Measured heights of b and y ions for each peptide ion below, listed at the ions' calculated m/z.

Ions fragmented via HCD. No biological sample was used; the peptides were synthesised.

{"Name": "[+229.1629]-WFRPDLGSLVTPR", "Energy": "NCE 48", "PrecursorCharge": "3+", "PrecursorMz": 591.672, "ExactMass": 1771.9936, "ions": {"175.119": [0.784, "y1"],"272.172": [0.757, "y2"],"360.213": [0.176, "b3(2+)"],"373.219": [0.203, "y3"],"408.740": [0.027, "b4(2+)"],"416.250": [0.919, "b1"],"466.253": [1.000, "b5(2+)"],"472.288": [0.284, "y4"],"522.795": [0.095, "b6(2+)"],"551.306": [0.284, "b7(2+)"],"563.318": [0.473, "b2"],"585.372": [0.135, "y5"],"594.822": [0.595, "b8(2+)"],"651.364": [0.122, "b9(2+)"],"672.404": [0.122, "y6"],"679.383": [0.068, "y12(2+)"],"700.898": [0.041, "b10(2+)"],"719.419": [0.041, "b3"],"729.425": [0.392, "y7"],"842.509": [0.554, "y8"],"931.499": [0.135, "b5"],"957.536": [0.135, "y9"],"1054.589": [0.270, "y10"],"1101.604": [0.041, "b7"],"1188.636": [0.108, "b8"]}}

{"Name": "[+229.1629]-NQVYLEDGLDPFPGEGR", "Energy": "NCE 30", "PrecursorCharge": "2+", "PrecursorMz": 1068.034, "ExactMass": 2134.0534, "ions": {"175.119": [0.020, "y1"],"232.140": [0.060, "y2"],"344.213": [0.050, "b1"],"472.272": [0.100, "b2"],"515.257": [0.070, "y5"],"571.340": [0.120, "b3"],"734.403": [0.110, "b4"],"759.378": [1.000, "y7"],"847.488": [0.070, "b5"],"874.405": [0.010, "y8"],"976.530": [0.060, "b6"],"1044.511": [0.140, "y10"],"1091.557": [0.180, "b7"],"1148.578": [0.030, "b8"],"1159.538": [0.030, "y11"],"1261.663": [0.030, "b9"],"1288.580": [0.020, "y12"],"1376.690": [0.410, "b10"],"1401.664": [0.030, "y13"],"1564.728": [0.040, "y14"],"1620.811": [0.020, "b12"],"1663.796": [0.020, "y15"]}}

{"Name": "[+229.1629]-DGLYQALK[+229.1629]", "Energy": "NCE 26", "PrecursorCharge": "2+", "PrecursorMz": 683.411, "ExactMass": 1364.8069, "ions": {"345.197": [0.760, "b1"],"376.276": [1.000, "y1"],"402.219": [0.280, "b2"],"489.360": [0.470, "y2"],"515.303": [0.770, "b3"],"560.397": [0.590, "y3"],"678.366": [0.570, "b4"],"688.456": [0.640, "y4"],"806.425": [0.600, "b5"],"851.519": [0.830, "y5"],"877.462": [0.530, "b6"],"964.603": [0.140, "y6"],"990.546": [0.630, "b7"],"1021.624": [0.780, "y7"]}}

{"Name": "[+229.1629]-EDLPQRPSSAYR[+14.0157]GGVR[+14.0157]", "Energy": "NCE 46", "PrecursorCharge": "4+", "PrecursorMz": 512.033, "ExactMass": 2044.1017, "ions": {"189.135": [0.320, "y1"],"286.685": [0.020, "y5(2+)"],"288.203": [0.020, "y2"],"345.224": [0.030, "y3"],"359.213": [0.140, "b1"],"402.246": [0.320, "y4"],"403.735": [0.020, "y7(2+)"],"447.251": [0.030, "y8(2+)"],"474.240": [1.000, "b2"],"484.772": [0.040, "b6(2+)"],"486.936": [0.050, "y13(3+)"],"490.767": [0.070, "y9(2+)"],"524.630": [0.120, "y14(3+)"],"539.294": [0.250, "y10(2+)"],"562.973": [0.020, "y15(3+)"],"567.635": [0.010, "b13(3+)"],"576.814": [0.020, "b8(2+)"],"586.643": [0.020, "b14(3+)"],"587.324": [0.320, "b3"],"619.665": [0.020, "b15(3+)"],"620.330": [0.050, "b9(2+)"],"655.849": [0.030, "b10(2+)"],"684.377": [0.020, "b4"],"812.435": [0.030, "b5"],"822.439": [0.030, "b12(2+)"]}}

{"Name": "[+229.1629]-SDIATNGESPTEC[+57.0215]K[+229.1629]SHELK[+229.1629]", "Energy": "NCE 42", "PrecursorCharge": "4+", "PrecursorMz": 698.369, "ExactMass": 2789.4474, "ions": {"317.202": [0.060, "b1"],"376.276": [0.300, "y1"],"378.234": [0.040, "y4(2+)"],"432.229": [1.000, "b2"],"453.932": [0.020, "y7(3+)"],"489.360": [0.330, "y2"],"496.946": [0.010, "y8(3+)"],"530.629": [0.030, "y9(3+)"],"545.313": [0.800, "b3"],"562.980": [0.080, "y10(3+)"],"591.990": [0.040, "y11(3+)"],"600.379": [0.090, "y6(2+)"],"616.350": [0.800, "b4"],"618.402": [0.250, "y3"],"680.395": [0.140, "y7(2+)"],"717.398": [0.220, "b5"],"744.916": [0.080, "y8(2+)"],"755.461": [0.100, "y4"],"795.440": [0.100, "y9(2+)"],"831.441": [0.090, "b6"],"842.493": [0.110, "y5"],"843.966": [0.270, "y10(2+)"],"887.482": [0.110, "y11(2+)"],"888.462": [0.170, "b7"],"980.514": [0.020, "y13(2+)"],"1017.505": [0.080, "b8"],"1018.504": [0.040, "b15(2+)"],"1104.537": [0.020, "b9"]}}

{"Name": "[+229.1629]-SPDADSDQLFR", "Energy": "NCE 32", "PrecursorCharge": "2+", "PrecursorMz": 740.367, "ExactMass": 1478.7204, "ions": {"175.119": [0.420, "y1"],"317.202": [1.000, "b1"],"322.187": [0.060, "y2"],"435.271": [0.050, "y3"],"529.282": [0.580, "b3"],"563.330": [0.880, "y4"],"582.270": [0.040, "y10(2+)"],"600.319": [0.100, "b4"],"678.357": [0.030, "y5"],"715.346": [0.520, "b5"],"765.389": [0.600, "y6"],"802.378": [0.070, "b6"],"880.416": [0.040, "y7"],"917.405": [0.450, "b7"],"951.453": [0.350, "y8"],"1045.464": [0.160, "b8"],"1066.480": [0.040, "y9"],"1158.548": [0.070, "b9"],"1163.533": [0.320, "y10"],"1305.616": [0.050, "b10"]}}

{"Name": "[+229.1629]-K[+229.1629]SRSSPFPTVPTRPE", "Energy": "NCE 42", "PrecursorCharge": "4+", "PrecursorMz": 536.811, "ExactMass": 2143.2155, "ions": {"148.060": [0.080, "y1"],"245.113": [0.190, "y2"],"277.525": [0.040, "b3(3+)"],"294.218": [0.030, "b1(2+)"],"300.161": [0.130, "y5(2+)"],"306.536": [0.020, "b4(3+)"],"335.547": [0.050, "b5(3+)"],"337.734": [0.010, "b2(2+)"],"367.898": [0.110, "b6(3+)"],"401.214": [0.040, "y3"],"415.784": [0.040, "b3(2+)"],"416.920": [0.230, "b7(3+)"],"449.271": [0.110, "b8(3+)"],"459.300": [0.030, "b4(2+)"],"482.954": [0.030, "b9(3+)"],"502.262": [0.190, "y4"],"502.816": [0.070, "b5(2+)"],"551.343": [0.110, "b6(2+)"],"599.315": [1.000, "y5"],"624.877": [0.440, "b7(2+)"],"673.403": [0.050, "b8(2+)"],"698.383": [0.130, "y6"],"723.927": [0.080, "b9(2+)"],"799.431": [0.120, "y7"],"896.484": [0.090, "y8"]}}

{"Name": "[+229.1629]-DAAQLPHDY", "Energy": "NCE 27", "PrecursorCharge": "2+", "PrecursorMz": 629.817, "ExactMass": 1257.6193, "ions": {"345.197": [0.020, "b1"],"416.234": [0.020, "b2"],"434.167": [0.100, "y3"],"481.766": [0.230, "b7(2+)"],"487.271": [0.080, "b3"],"531.220": [0.400, "y4"],"539.280": [0.450, "b8(2+)"],"615.330": [0.600, "b4"],"644.304": [0.040, "y5"],"728.414": [1.000, "b5"],"825.467": [0.030, "b6"],"914.437": [0.010, "y8"],"962.526": [0.020, "b7"]}}

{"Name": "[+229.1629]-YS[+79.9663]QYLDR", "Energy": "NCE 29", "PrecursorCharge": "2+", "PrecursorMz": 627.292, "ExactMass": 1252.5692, "ions": {"175.119": [1.000, "y1"],"290.146": [0.100, "y2"],"393.234": [0.340, "b1"],"403.230": [0.100, "y3"],"560.232": [0.080, "b2"],"566.293": [0.120, "y4"],"694.352": [0.280, "y5"],"851.354": [0.120, "b4"],"964.438": [0.060, "b5"],"1079.465": [0.180, "b6"]}}

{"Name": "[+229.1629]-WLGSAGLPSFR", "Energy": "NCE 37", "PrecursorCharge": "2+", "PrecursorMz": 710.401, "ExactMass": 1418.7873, "ions": {"175.119": [0.560, "y1"],"322.187": [0.080, "y2"],"409.219": [0.020, "y3"],"416.250": [0.900, "b1"],"446.238": [0.120, "y9(2+)"],"506.272": [0.330, "y4"],"529.334": [0.360, "b2"],"586.355": [0.150, "b3"],"619.356": [0.050, "y5"],"673.387": [0.200, "b4"],"676.378": [0.140, "y6"],"744.424": [0.180, "b5"],"747.415": [0.130, "y7"],"801.446": [1.000, "b6"],"834.447": [0.140, "y8"],"891.468": [0.800, "y9"],"914.530": [0.650, "b7"],"1004.552": [0.940, "y10"],"1098.615": [0.070, "b9"]}}

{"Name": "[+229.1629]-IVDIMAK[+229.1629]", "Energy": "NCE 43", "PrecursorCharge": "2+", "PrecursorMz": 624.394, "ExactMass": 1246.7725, "ions": {"343.254": [0.550, "b1"],"376.276": [0.340, "y1"],"442.323": [0.200, "b2"],"447.313": [0.320, "y2"],"557.350": [1.000, "b3"],"578.353": [0.280, "y3"],"670.434": [0.240, "b4"],"691.437": [0.270, "y4"],"801.474": [0.150, "b5"],"806.464": [0.140, "y5"],"872.511": [0.060, "b6"],"905.533": [0.170, "y6"]}}